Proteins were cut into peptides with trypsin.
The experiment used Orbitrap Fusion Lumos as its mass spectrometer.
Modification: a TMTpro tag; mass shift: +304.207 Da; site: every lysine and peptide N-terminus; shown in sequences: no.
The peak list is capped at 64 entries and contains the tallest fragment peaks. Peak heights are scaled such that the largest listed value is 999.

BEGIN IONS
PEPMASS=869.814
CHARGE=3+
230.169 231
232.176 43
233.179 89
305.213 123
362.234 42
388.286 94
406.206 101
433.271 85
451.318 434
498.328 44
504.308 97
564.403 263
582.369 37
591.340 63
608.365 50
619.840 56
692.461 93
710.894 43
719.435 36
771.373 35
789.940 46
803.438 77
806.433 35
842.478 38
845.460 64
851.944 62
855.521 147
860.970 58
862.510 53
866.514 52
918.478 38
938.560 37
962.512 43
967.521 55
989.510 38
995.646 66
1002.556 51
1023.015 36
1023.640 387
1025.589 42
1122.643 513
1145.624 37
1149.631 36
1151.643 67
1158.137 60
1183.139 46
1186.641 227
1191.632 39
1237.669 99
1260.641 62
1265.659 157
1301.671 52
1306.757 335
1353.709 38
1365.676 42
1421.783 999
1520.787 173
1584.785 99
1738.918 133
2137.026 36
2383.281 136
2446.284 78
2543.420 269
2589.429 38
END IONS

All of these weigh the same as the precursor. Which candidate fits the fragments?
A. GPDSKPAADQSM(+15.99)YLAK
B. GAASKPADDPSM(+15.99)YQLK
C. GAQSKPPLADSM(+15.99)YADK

B, that is, GAASKPADDPSM(+15.99)YQLK. b and y ions matched in the spectrum: 2 for A, 16 for B and 3 for C.

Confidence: secure, 99%
Assigned peaks: 1421.783 (b9), 1122.643 (y7-CH4SO), 451.318 (y1), 1023.640 (b5), 1306.757 (b8), 564.403 (y2), 1186.641 (y7), 1520.787 (y11-CH4SO), 855.521 (y4), 305.213 (tag ion), 1237.669 (y8-CH4SO), 1584.785 (y11), 504.308 (b3), 692.461 (y3), 433.271 (b2), 803.438 (b11²⁺), 995.646 (a5), 591.340 (b4), 1301.671 (y8), 1002.556 (y5), 362.234 (b1), 1025.589 (y6-CH4SO), 938.560 (y5-CH4SO)